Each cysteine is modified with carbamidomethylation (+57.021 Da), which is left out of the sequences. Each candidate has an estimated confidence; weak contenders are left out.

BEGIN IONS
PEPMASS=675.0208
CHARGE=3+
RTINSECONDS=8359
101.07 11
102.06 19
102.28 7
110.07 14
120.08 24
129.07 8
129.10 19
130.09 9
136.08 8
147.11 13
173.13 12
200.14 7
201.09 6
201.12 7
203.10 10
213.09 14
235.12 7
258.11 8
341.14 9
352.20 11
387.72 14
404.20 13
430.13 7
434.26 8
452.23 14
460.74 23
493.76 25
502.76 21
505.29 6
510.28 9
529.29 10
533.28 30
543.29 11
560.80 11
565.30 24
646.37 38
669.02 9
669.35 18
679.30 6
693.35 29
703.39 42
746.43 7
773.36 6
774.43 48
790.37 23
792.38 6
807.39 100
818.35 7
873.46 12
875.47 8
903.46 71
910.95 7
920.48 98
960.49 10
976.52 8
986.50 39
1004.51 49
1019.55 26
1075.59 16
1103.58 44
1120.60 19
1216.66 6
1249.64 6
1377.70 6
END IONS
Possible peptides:
1. RYNVLGAETVLNQMRMK (confidence 99%)
Modifications: none
Monoisotopic mass: 2022.0503 Da
Intensity explained: 87%
Bond coverage: 12 of 16
Organism: Homo sapiens
Measured neutral mass: 2022.041 Da
Order not shown by the fragments: R1-V4, M14-R15
Peak labels:
101.07	Q immonium
102.06	E immonium
129.07	int GA
129.10	y1-H2O
130.09	y1-NH3
136.08	Y immonium
147.11	y1
173.13	int TV-CO
201.09	int AE
201.12	int TV
258.11	int GAE
352.20	b6 2+
387.72	b7 2+
404.20	y6 2+
452.23	b8 2+
460.74	y7 2+
493.76	b9-H2O 2+
502.76	b9 2+
505.29	a4
510.28	y8 2+
533.28	b4
543.29	b10-H2O 2+
560.80	y9 2+
565.30	y4
646.37	b5
669.02	parent-H2O 3+
669.35	parent-NH3 3+
693.35	y5
703.39	b6
746.43	a7
774.43	b7
790.37	y6-NH3
807.39	y6
873.46	b15 2+
875.47	a8
903.46	b8
920.48	y7
976.52	a9
986.50	b9-H2O
1004.51	b9
1019.55	y8
1075.59	a10
1103.58	b10
1120.60	y9
1216.66	b11
1249.64	y10
1377.70	y12

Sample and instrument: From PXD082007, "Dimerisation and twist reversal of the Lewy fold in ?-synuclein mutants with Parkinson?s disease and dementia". The biological material was derived from Homo sapiens. Experimental condition: material: brain; extract: sarkosyl-insoluble fraction; method: label-free LC-MS/MS, Q Exactive Plus. Cleaved with trypsin. Fragmentation used: HCD.